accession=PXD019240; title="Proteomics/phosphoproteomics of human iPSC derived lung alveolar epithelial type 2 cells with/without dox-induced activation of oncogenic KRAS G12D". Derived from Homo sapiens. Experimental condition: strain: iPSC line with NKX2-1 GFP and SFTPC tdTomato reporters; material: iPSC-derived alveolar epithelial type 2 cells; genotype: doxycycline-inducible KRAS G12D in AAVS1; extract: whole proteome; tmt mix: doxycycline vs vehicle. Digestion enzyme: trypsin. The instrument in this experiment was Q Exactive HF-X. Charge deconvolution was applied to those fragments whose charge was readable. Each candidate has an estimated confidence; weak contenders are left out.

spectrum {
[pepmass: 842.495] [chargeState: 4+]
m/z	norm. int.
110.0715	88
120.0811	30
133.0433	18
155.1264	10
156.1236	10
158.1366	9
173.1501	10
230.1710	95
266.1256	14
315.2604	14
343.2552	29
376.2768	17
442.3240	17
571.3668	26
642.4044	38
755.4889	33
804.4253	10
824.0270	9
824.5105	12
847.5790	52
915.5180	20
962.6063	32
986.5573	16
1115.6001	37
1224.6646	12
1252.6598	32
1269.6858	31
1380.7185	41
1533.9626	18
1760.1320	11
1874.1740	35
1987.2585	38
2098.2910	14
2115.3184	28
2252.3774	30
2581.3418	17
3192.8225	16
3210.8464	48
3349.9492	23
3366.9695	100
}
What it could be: {"(tmt)-LVEALC(cam)AEHQINLIK(tmt)VDDNK(tmt)K(tmt)": "very strong"}
Elemental formula: C138[13C]16H260N34[15N]4O42S
Share of listed intensity explained: 81%
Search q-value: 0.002
Taxon: Homo sapiens
Neutral mass: 3365.951 Da
Residues whose order the peaks leave open: K15-D17, N19-K20
Annotated peaks: 110.07 = H immonium, 133.04 = C(cam) immonium, 230.17 = cleaved tag, 266.13 = HQ internal, 315.26 = a1, 343.26 = b1, 376.28 = y1, 442.32 = b2, 571.37 = b3, 642.40 = b4, 755.49 = b5, 804.43 = b12^2, 824.03 = y8^2, 847.58 = y3, 915.52 = b6, 962.61 = y4, 986.56 = b7, 1115.60 = b8, 1224.66 = a9, 1252.66 = b9, 1380.72 = b10, 1533.96 = y7, 1760.13 = y9, 1874.17 = y10, 1987.26 = y11, 2098.29 = y12-NH3, 2115.32 = y12, 2252.38 = y13, 3366.97 = p